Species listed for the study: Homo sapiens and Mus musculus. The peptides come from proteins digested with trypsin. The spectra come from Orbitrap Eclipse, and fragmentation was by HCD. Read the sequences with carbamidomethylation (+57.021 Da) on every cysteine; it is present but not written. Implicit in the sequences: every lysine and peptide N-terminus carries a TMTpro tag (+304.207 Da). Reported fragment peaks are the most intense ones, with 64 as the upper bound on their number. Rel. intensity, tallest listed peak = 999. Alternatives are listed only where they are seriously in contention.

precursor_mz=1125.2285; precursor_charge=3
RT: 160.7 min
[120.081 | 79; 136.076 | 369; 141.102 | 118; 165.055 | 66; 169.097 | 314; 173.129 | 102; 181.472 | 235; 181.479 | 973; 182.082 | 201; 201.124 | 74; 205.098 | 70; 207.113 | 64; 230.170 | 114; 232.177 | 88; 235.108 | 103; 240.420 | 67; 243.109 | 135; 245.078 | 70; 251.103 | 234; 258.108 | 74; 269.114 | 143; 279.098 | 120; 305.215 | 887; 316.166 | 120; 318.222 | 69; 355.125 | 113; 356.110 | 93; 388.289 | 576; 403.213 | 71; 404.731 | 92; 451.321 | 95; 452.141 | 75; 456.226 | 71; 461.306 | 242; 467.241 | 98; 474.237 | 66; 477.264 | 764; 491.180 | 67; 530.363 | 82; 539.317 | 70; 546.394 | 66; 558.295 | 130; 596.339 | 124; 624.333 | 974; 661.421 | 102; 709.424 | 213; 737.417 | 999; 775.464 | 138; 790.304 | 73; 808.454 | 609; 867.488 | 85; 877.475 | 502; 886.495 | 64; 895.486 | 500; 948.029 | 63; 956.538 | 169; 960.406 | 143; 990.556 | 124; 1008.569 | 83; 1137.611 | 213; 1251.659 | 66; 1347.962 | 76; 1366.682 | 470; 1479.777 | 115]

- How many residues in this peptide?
  25 residues.

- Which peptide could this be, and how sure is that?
  GDFLASLENDIKPAFGTNQEDYASY
Conf.: 0.99
Next best: none close

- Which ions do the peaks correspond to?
  120.081 immonium F; 136.076 immonium Y; 141.102 int(PA-CO); 169.097 int(PA); 173.129 int(SL-CO); 182.082 y1; 201.124 int(SL); 205.098 int(FG); 207.113 int(YA-CO); 235.108 int(YA); 243.109 int(NQ); 245.078 int(ED); 251.103 y2-H2O; 258.108 int(QE); 269.114 y2; 279.098 int(DY); 305.215 tag ion; 316.166 int(PAF); 474.237 int(PAFGT); 477.264 b2; 530.363 int(KP); 546.394 int(IK); 596.339 a3; 624.333 b3; 661.421 int(DIK); 709.424 a4; 737.417 b4; 775.464 int(NDIK); 808.454 b5; 867.488 a6; 877.475 b6-H2O; 895.486 b6; 948.029 b12-NH3++; 956.538 b12++; 990.556 b7-H2O; 1008.569 b7; 1137.611 b8; 1251.659 b9; 1366.682 b10; 1479.777 b11

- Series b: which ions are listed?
  b2, b3, b4, b5, b6, b7, b8, b9, b10, b11 and b12.

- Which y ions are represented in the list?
  y1 and y2.

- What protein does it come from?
  Vesicle-fusing ATPase (NSF, P46459, Homo sapiens), residues 478 to 502 (shared; other genes: 1).

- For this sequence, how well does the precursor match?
  -0.3 ppm, based on a calculated m/z of 1125.2288.